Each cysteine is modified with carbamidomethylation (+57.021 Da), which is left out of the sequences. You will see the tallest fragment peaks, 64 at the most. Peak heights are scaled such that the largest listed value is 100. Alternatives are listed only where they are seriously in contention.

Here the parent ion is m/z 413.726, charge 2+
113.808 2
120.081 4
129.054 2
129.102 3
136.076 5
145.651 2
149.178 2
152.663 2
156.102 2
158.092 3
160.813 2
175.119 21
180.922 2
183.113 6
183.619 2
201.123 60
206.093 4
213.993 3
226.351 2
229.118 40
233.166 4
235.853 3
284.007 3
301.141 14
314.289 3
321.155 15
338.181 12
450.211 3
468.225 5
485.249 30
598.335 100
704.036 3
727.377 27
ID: VEIFYR
How sure: fair
Competing matches: VELFYR [speculative]
Neutral mass: 825.437 Da
Assigned peaks for the leading candidate:
ion	m/z
y4	598.335
a2	201.123
b2	229.118
y3	485.249
y5	727.377
y1	175.119
y2-NH3	321.155
y2	338.181
imm(Y)	136.076
y3-NH3	468.225
imm(F)	120.081
y1-NH3	158.092

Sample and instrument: Biological source: Homo sapiens. The digest was prepared with trypsin. How were the ions fragmented? By HCD.